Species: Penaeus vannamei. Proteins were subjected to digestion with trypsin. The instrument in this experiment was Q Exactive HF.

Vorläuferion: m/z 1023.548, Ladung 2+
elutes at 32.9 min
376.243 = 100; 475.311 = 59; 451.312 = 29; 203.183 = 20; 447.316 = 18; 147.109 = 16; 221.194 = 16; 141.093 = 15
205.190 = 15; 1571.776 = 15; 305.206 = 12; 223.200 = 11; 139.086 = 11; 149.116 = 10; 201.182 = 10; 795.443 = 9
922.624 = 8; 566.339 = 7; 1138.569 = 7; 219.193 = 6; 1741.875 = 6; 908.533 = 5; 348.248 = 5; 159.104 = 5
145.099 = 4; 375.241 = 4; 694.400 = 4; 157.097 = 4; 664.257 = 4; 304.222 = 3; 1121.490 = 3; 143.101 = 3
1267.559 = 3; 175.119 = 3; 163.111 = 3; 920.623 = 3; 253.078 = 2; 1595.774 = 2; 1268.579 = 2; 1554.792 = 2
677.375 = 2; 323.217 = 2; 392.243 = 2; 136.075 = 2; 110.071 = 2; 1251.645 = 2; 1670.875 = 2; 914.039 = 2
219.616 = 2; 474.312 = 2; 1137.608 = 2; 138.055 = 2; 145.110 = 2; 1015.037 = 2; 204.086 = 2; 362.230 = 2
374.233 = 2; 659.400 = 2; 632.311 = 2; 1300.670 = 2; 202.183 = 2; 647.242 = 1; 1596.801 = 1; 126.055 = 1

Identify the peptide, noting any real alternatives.
(+304.21)-AVPSSYNDITQDK(+304.21)
Certainty: very high

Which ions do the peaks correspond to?
y1 (451.31), y2 (566.34), y3 (694.40), y4 (795.44), y5 (908.53), y7 (1137.61), y8 (1300.67), y11 (1571.78), y12 (1670.88), b1 (376.24), b2 (475.31), b4 (659.40), b8 (1138.57), b9 (1251.65), b12 (1595.77), y3-NH3 (677.38), a1 (348.25), a2 (447.32), precursor-NH3²⁺ (1015.04), internal PSSYND (664.26), imm(Y) (136.08)

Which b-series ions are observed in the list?
b1, b2, b4, b8, b9 and b12.